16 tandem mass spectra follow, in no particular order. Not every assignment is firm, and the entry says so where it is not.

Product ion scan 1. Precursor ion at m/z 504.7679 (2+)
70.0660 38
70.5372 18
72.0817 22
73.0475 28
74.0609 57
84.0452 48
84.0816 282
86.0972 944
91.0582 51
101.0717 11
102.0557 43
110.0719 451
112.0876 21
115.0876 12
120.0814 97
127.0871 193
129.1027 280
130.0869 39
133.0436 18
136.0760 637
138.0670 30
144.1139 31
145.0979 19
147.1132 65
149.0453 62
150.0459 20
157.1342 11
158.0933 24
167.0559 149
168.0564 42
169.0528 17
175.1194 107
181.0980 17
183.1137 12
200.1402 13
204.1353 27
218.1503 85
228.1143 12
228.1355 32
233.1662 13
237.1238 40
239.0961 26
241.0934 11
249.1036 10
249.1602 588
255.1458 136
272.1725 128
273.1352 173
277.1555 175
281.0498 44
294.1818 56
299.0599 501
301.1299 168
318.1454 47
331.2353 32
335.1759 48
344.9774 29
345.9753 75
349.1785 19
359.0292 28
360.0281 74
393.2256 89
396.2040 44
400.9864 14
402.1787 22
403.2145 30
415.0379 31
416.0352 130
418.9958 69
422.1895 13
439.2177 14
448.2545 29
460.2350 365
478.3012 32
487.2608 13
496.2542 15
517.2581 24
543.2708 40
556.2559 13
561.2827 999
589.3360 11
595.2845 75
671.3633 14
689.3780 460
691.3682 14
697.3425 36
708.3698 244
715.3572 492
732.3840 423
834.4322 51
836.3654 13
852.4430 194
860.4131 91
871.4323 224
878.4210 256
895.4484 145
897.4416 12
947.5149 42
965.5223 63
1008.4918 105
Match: none found

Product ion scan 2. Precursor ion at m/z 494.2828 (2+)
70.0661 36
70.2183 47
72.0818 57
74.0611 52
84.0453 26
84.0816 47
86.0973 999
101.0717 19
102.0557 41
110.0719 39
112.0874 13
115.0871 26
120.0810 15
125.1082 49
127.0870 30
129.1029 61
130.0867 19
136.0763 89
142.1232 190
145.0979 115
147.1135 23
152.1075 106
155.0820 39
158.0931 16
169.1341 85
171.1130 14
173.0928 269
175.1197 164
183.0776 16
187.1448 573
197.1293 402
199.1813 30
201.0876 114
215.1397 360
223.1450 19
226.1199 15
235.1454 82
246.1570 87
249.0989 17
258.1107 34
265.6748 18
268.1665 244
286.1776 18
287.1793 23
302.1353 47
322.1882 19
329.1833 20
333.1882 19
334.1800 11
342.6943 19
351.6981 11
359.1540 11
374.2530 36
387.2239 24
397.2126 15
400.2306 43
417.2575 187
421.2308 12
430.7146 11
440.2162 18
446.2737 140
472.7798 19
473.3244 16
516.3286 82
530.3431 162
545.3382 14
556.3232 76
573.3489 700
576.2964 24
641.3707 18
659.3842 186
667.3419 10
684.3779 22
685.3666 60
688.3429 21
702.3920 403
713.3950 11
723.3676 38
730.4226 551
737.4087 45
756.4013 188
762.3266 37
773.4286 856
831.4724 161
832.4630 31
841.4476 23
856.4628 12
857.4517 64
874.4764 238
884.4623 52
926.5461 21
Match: LTANDVKAR [very high, 98%]
Labelled peaks: 72.08 imm V | 74.06 imm T | 84.08 imm K-NH3 | 86.10 imm L/I | 112.09 imm R-NH3 | 145.10 internal TA-CO | 155.08 internal TA-H2O | 158.09 y1-NH3 | 173.09 internal TA | 175.12 y1 | 187.14 a2 | 197.13 b2-H2O | 215.14 b2 | 246.16 y2 | 268.17 b3-H2O | 286.18 b3 | 342.69 y6-H2O(2+) | 351.70 y6(2+) | 374.25 y3 | 473.32 y4 | 684.38 y6-H2O | 685.37 y6-NH3 | 702.39 y6 | 756.40 y7-NH3 | 773.43 y7 | 856.46 y8-H2O | 857.45 y8-NH3 | 874.48 y8

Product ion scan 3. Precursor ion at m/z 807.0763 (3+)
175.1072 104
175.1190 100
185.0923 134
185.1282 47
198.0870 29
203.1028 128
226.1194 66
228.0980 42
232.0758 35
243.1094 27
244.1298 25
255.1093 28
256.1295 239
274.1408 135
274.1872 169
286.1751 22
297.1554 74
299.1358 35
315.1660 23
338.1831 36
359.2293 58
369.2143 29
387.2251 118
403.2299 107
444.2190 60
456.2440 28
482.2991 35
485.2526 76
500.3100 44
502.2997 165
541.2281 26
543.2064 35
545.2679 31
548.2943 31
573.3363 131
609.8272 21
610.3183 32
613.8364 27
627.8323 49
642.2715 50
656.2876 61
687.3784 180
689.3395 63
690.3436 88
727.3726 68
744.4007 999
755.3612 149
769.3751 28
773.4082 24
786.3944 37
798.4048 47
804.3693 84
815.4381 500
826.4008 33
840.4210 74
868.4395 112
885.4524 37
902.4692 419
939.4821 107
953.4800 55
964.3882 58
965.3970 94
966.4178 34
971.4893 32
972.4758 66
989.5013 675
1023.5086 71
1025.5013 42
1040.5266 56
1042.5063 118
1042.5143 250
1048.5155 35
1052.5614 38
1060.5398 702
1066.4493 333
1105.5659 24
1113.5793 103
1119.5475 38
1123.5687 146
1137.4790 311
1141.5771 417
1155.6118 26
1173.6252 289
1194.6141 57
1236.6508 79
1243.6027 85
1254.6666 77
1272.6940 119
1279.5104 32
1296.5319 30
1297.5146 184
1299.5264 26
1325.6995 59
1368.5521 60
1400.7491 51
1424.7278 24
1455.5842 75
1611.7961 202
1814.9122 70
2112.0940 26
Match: not identified

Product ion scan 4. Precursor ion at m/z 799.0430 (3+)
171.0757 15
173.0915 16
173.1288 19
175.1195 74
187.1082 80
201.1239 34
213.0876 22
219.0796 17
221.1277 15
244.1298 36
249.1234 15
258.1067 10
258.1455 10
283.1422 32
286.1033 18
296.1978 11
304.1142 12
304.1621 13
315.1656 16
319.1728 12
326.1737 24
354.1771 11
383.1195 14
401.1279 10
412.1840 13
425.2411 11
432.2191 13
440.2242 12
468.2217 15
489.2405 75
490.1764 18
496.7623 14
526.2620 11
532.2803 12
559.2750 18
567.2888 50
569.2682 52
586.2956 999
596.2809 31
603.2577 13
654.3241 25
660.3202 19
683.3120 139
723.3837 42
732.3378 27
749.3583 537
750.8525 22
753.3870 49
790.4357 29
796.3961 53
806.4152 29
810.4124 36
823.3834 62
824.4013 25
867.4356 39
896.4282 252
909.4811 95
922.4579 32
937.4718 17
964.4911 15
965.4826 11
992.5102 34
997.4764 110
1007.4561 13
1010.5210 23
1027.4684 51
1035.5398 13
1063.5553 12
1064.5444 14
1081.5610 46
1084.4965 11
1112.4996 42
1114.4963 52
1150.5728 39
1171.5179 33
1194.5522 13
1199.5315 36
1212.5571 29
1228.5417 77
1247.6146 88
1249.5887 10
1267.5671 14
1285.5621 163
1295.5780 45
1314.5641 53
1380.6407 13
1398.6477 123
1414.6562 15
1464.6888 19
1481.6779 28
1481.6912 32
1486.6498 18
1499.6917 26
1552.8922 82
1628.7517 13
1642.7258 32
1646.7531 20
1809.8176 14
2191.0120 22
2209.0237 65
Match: no peptide assigned

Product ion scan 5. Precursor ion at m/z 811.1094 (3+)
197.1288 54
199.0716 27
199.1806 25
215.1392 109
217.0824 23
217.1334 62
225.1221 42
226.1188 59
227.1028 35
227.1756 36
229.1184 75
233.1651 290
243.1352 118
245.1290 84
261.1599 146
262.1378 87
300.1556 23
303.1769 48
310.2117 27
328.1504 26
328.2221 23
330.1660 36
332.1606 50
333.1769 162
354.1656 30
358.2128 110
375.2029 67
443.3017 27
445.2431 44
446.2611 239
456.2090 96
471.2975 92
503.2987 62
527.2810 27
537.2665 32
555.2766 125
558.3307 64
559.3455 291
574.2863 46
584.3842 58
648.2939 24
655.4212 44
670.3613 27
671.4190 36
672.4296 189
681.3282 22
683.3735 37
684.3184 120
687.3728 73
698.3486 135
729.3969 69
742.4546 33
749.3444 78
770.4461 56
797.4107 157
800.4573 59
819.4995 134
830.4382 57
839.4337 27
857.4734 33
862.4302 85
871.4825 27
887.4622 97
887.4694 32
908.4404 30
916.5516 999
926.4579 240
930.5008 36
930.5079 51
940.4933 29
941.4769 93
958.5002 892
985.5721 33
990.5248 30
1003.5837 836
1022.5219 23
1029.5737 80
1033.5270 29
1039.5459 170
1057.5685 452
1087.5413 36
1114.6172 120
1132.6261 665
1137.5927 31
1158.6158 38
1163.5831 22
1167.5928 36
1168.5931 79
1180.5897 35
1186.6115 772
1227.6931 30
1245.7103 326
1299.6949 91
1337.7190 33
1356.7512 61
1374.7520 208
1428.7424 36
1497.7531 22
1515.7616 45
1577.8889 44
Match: unidentified

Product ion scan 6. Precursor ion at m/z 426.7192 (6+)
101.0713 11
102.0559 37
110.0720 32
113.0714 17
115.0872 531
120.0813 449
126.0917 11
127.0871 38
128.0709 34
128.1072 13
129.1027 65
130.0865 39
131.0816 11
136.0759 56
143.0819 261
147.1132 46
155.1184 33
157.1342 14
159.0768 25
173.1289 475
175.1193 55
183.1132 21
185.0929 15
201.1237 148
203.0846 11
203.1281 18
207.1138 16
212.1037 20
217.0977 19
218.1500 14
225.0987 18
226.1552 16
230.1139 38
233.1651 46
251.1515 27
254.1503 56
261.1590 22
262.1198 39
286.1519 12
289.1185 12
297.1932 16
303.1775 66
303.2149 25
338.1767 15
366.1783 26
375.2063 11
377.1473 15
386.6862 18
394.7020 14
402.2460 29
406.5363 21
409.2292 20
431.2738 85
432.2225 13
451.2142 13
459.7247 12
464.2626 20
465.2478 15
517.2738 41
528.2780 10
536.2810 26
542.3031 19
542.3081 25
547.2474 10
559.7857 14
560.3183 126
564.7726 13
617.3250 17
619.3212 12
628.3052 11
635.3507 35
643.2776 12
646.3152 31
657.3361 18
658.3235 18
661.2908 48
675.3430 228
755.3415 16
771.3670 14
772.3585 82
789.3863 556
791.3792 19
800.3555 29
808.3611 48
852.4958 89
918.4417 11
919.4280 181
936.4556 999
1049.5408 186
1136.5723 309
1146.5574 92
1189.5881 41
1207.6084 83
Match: unknown

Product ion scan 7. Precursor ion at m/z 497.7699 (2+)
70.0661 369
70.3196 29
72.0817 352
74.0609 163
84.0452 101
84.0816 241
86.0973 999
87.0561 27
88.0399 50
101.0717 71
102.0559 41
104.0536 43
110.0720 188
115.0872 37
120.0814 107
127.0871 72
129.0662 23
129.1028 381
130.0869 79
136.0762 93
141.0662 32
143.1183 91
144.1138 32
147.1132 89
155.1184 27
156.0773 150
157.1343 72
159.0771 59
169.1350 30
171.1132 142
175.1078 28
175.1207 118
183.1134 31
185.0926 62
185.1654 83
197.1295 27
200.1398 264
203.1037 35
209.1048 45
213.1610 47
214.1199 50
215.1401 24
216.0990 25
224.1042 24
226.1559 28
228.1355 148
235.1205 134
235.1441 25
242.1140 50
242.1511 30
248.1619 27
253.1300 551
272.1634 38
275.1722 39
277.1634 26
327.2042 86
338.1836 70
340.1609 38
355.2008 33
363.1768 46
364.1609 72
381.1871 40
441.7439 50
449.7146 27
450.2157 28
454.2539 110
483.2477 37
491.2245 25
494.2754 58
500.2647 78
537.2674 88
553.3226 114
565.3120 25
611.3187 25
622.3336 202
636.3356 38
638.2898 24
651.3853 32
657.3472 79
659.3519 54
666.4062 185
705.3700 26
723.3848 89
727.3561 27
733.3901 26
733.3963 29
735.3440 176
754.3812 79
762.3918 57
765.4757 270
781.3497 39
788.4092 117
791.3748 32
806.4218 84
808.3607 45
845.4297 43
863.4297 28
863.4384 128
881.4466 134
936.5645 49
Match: not identified

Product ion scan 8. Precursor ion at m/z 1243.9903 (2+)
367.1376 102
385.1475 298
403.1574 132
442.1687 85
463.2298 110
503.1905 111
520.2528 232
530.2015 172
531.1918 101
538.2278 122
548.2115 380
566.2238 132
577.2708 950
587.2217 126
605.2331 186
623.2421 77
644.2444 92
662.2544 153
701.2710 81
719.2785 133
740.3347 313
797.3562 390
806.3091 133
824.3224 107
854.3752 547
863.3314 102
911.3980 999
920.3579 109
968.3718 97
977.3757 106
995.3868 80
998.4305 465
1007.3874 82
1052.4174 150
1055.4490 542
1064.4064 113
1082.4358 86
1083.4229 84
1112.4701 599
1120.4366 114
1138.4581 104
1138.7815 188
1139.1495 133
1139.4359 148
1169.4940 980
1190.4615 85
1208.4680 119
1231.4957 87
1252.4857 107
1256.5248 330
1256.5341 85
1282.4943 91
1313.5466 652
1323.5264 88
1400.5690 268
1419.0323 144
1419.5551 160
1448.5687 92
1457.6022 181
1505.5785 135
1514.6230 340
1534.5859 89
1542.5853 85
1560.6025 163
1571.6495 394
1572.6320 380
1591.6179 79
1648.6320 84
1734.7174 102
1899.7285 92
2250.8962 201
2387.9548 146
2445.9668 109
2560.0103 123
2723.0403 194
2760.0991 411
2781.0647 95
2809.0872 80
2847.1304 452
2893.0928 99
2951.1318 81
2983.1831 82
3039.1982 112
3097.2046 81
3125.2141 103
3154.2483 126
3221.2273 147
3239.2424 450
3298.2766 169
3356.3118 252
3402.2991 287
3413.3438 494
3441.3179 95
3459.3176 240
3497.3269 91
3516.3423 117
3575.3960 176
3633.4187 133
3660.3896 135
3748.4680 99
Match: unassigned

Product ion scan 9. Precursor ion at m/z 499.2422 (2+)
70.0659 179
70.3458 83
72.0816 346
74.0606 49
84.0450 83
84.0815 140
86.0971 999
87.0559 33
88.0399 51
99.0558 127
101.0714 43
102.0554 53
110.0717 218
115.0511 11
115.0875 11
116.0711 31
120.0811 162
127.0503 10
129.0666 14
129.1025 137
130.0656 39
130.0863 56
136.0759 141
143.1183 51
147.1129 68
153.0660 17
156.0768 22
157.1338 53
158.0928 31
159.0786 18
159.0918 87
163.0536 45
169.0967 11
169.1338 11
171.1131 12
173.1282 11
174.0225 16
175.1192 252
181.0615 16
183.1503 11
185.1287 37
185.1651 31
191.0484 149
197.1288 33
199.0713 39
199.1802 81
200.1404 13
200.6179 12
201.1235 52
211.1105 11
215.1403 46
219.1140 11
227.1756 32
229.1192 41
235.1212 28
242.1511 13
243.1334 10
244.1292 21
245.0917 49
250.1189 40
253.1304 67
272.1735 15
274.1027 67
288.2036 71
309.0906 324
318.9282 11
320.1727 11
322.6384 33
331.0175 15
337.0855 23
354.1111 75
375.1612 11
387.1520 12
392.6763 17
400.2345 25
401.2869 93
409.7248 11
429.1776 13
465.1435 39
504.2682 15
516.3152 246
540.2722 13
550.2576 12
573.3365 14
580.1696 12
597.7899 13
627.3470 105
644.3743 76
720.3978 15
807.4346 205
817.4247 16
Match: unassigned

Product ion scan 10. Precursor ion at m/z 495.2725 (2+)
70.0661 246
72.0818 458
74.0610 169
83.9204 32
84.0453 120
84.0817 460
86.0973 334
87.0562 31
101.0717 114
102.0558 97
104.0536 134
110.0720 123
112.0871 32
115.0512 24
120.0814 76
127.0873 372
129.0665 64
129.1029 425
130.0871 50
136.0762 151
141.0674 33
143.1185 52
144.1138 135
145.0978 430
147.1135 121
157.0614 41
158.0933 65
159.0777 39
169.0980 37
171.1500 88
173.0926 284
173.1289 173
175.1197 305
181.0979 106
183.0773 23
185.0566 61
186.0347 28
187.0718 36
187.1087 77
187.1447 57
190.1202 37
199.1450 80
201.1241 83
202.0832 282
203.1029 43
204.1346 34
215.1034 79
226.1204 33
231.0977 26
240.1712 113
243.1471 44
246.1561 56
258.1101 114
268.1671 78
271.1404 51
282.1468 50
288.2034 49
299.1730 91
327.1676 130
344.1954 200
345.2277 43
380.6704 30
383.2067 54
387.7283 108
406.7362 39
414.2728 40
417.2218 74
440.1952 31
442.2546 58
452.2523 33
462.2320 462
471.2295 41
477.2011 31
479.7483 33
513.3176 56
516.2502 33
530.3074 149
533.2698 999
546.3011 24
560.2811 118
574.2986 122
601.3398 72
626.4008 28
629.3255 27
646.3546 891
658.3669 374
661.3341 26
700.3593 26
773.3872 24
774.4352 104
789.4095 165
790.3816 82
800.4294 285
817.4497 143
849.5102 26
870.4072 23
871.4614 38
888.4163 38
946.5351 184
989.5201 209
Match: no peptide assigned

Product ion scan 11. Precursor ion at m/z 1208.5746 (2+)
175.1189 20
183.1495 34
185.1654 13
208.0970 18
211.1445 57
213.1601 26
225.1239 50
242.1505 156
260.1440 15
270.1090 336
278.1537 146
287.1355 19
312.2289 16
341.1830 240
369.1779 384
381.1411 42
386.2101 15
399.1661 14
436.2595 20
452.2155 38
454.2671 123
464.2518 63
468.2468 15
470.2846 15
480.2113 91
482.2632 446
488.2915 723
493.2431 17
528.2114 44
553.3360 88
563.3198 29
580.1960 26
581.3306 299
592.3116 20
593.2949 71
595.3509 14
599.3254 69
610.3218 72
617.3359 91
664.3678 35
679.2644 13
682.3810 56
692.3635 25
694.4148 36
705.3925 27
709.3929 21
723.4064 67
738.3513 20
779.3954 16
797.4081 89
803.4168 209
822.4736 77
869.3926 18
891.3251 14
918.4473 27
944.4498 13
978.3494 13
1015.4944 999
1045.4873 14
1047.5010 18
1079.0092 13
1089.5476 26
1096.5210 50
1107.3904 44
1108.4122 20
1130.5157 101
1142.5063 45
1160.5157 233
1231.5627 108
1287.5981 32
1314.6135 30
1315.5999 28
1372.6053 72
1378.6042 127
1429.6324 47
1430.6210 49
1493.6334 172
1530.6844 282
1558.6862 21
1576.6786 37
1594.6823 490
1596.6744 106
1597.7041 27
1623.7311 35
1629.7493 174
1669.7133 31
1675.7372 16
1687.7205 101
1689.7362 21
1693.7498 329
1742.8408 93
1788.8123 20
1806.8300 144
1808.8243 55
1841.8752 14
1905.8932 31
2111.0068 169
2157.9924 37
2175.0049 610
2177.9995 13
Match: IQPGDVLVTDM(+15.99)TDPDWEPIMK [very high, 99%]
Labelled peaks: 183.15 internal PI-CO | 185.17 internal VL-CO | 211.14 internal PI | 213.16 internal VL | 225.12 b2-NH3 | 242.15 b2 | 260.14 y2-H2O | 270.11 internal PGD | 278.15 y2 | 312.23 internal VLV | 369.18 internal PGDV | 399.17 internal PDW | 470.28 y4-H2O | 482.26 internal PGDVL | 488.29 y4 | 493.24 b5-H2O | 528.21 internal PDWE | 581.33 internal PGDVLV | 592.31 b6-H2O | 593.29 b6-NH3 | 599.33 y5-H2O | 610.32 b6 | 617.34 y5 | 705.39 b7-H2O | 723.41 b7 | 738.35 internal PDWEPI | 803.42 y6 | 822.47 b8 | 918.45 y7 | 944.45 y16-H2O(2+) | 1015.49 y8 | 1079.01 y19-H2O(2+) | 1130.52 y9 | 1231.56 y10 | 1314.61 y11-CH4SO | 1378.60 y11 | 1429.63 y12-CH4SO | 1493.63 y12 | 1530.68 y13-CH4SO | 1576.68 y13-H2O | 1594.68 y13 | 1629.75 y14-CH4SO | 1675.74 y14-H2O | 1693.75 y14 | 1742.84 y15-CH4SO | 1788.81 y15-H2O | 1806.83 y15 | 1905.89 y16 | 2111.01 y19-CH4SO | 2157.99 y19-NH3 | 2175.00 y19

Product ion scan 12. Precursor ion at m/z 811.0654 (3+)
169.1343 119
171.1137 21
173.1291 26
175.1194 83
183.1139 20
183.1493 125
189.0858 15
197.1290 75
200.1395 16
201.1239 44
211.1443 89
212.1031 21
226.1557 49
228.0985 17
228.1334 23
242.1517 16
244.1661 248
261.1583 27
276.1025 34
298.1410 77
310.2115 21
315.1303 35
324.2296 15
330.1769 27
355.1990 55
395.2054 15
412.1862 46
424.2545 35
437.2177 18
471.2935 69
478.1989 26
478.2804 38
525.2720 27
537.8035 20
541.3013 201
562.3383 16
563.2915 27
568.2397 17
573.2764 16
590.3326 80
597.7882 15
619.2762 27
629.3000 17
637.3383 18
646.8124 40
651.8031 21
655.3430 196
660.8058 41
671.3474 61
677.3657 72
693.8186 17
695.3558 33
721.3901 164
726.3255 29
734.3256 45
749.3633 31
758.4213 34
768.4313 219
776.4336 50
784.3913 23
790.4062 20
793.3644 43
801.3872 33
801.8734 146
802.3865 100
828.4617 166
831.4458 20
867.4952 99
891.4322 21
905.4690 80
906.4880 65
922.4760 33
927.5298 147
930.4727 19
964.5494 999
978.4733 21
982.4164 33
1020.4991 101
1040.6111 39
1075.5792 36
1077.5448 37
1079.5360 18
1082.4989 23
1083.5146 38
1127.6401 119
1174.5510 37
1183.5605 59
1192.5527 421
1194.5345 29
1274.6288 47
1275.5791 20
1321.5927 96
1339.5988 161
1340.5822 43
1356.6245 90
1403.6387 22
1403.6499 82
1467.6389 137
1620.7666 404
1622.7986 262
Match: no confident match

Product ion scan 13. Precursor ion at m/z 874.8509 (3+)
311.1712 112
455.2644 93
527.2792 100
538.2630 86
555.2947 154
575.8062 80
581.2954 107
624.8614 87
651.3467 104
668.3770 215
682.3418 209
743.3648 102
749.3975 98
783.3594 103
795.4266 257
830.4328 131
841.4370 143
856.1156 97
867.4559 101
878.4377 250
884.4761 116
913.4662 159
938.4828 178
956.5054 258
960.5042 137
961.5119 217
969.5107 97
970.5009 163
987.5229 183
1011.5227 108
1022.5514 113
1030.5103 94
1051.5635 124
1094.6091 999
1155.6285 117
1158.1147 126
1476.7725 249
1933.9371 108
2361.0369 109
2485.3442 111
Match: unknown

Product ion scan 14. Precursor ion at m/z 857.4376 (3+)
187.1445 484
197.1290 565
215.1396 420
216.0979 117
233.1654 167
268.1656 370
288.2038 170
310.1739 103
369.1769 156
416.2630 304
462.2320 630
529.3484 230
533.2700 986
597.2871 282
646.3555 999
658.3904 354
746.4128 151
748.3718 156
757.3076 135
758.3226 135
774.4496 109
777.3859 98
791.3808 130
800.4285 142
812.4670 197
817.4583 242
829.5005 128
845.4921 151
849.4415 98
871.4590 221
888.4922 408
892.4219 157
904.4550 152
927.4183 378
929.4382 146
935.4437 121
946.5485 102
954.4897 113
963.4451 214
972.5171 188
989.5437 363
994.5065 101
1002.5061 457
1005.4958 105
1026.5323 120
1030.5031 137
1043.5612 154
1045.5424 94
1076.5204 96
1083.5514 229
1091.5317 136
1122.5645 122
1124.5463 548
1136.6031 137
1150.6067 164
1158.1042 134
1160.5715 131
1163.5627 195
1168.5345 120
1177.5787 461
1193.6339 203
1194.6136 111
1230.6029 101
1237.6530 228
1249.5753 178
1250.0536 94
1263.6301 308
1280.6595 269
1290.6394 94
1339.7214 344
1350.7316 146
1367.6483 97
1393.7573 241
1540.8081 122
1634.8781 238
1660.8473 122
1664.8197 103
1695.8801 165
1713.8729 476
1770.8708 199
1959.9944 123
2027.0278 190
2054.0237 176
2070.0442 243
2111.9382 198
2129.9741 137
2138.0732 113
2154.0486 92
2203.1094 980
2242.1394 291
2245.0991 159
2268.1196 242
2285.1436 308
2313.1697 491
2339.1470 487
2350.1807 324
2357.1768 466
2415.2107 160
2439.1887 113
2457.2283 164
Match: unknown

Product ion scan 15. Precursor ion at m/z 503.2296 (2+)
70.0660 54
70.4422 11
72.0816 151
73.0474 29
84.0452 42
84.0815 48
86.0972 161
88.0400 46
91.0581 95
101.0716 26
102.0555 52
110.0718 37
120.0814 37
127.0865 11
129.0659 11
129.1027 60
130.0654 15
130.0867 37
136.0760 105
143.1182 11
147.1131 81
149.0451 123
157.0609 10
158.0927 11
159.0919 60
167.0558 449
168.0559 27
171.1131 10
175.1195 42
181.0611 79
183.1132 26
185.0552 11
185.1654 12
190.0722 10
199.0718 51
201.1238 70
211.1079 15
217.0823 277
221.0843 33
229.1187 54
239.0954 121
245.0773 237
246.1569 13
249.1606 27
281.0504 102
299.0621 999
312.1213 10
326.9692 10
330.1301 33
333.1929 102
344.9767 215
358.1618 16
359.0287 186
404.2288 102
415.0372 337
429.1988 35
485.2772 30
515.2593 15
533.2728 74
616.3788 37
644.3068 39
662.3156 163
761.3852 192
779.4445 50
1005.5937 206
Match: DEVEEAWK [high, 95%]
Labelled peaks: 72.08 imm V | 84.05 imm E-H2O | 84.08 imm K-NH3 | 88.04 a1 | 102.06 imm E | 129.10 y1-H2O | 130.09 y1-NH3 | 147.11 y1 | 159.09 imm W | 217.08 a2 | 245.08 b2 | 312.12 internal EEA-H2O | 330.13 internal EEA | 333.19 y2 | 358.16 internal EVE | 404.23 y3 | 429.20 internal VEEA | 515.26 y4-H2O | 533.27 y4 | 644.31 y5-H2O | 662.32 y5 | 761.39 y6

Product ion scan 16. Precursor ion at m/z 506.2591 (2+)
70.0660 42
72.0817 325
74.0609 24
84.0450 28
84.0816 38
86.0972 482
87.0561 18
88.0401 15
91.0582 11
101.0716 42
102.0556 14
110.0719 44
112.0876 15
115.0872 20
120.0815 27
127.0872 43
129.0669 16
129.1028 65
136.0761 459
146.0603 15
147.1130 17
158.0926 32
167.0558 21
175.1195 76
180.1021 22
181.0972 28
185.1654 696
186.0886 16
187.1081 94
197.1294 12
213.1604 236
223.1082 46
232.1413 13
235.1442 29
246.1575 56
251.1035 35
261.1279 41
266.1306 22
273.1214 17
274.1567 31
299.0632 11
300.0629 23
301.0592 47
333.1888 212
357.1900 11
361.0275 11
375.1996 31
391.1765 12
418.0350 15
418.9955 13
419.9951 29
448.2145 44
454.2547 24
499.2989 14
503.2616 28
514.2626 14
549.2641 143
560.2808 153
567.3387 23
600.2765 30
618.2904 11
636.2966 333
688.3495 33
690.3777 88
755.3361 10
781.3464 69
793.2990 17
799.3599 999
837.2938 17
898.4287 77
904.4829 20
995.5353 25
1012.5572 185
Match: LVYSTDTGR [very high, 98%]
Labelled peaks: 72.08 imm V | 74.06 imm T | 86.10 imm L/I | 88.04 imm D | 112.09 imm R-NH3 | 136.08 imm Y | 158.09 y1-NH3 | 175.12 y1 | 185.17 a2 | 213.16 b2 | 223.11 internal YS-CO | 232.14 y2 | 251.10 internal YS | 266.13 y5-H2O(2+) | 333.19 y3 | 391.18 y7-H2O(2+) | 448.21 y4 | 549.26 y5 | 618.29 y6-H2O | 636.30 y6 | 781.35 y7-H2O | 799.36 y7 | 898.43 y8

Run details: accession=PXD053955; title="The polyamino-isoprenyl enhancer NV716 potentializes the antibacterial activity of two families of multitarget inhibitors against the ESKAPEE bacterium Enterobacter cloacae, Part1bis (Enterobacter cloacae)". Sample organism: Enterobacter cloacae. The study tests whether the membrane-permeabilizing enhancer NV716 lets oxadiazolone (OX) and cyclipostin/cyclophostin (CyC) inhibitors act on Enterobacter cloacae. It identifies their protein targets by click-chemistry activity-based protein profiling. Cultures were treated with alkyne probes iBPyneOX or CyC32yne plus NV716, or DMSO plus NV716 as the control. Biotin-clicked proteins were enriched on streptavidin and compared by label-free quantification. Proteins were subjected to digestion with trypsin. Run on Q Exactive Plus. The peak lists were processed by MaxQuant, which moves fragments of known charge to their 1+ m/z.